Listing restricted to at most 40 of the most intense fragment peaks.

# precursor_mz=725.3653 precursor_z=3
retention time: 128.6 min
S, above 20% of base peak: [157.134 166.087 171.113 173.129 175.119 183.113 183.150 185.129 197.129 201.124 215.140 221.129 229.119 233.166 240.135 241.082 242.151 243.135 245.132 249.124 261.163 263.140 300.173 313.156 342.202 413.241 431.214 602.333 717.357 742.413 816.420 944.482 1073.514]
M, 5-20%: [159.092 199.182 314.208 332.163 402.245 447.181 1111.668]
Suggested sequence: TVLQATQMVEEQVDAELNR (firm)
Modified residues: none | Monoisotopic mass: 2173.0685 Da | Precursor error: +2.6 ppm | Matched intensity: 35% | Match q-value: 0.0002 | Measured neutral mass: 2173.074 Da | Order taken from the database: T1-V2, Q4-Q7, M8-E10, A15-E16, L17-N18
Labelled peaks: [(201.124, "b2+"), (717.357, "y6+"), (816.420, "y7+"), (173.129, "a2+"), (602.333, "y5+"), (175.119, "y1+"), (1073.514, "y9+"), (944.482, "y8+"), (183.113, "b2-H2O+"), (742.413, "b7+"), (402.245, "y3+"), (314.208, "b3+")]

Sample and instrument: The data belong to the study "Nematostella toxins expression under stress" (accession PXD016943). The sample originates from Nematostella vectensis. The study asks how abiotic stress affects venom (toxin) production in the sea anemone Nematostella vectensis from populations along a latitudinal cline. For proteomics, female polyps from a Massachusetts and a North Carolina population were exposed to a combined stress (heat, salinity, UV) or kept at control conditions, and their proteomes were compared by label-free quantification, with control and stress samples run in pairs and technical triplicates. Proteolysis: trypsin. Instrument: Q Exactive, HCD.